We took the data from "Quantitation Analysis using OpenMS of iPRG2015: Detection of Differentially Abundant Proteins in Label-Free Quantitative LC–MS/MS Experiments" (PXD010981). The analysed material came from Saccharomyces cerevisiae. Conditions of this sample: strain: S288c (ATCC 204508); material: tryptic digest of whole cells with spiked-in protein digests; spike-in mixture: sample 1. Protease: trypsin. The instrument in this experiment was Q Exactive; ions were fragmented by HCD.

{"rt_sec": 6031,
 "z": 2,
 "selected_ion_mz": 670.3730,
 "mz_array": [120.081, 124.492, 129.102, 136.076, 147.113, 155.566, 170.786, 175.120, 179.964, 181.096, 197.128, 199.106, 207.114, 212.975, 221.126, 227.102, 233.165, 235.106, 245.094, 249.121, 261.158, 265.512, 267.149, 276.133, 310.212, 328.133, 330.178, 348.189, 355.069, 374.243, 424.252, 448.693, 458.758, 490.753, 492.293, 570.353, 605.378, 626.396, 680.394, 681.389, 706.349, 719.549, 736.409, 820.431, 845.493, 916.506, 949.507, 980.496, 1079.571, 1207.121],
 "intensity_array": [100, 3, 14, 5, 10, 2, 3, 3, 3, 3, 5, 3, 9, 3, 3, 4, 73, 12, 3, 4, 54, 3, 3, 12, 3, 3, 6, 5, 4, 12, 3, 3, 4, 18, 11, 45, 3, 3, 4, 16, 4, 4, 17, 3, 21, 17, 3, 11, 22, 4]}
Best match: LFSFFQPVLNK - 0.99
Modified residues: none
Formula: C67H98N14O15
Calculated mass: 1338.7336 Da
Intensity explained: 72%
Backbone bonds with an ion: 7 of 10
Source protein: Polyamine oxidase FMS1 (FMS1, P50264)
Protein's organism: Saccharomyces cerevisiae
Measured neutral mass: 1338.731 Da
Order not shown by the fragments: L1-F2, F5-Q6, P7-V8
Fragment annotation: 147.11 [y1+]; 374.24 [y3+]; 570.35 [y5+]; 845.49 [y7+]; 261.16 [b2+]; 348.19 [b3+]; 1079.57 [b9+]; 129.10 [y1-H2O+]; 681.39 [y6-NH3+]; 330.18 [b3-H2O+]; 233.17 [a2+]; 197.13 [int. PV]; 207.11 [int. FS-CO]; 235.11 [int. FS]; 276.13 [int. FQ]; 310.21 [int. PVL]; 424.25 [int. PVLN]; 120.08 [immonium F]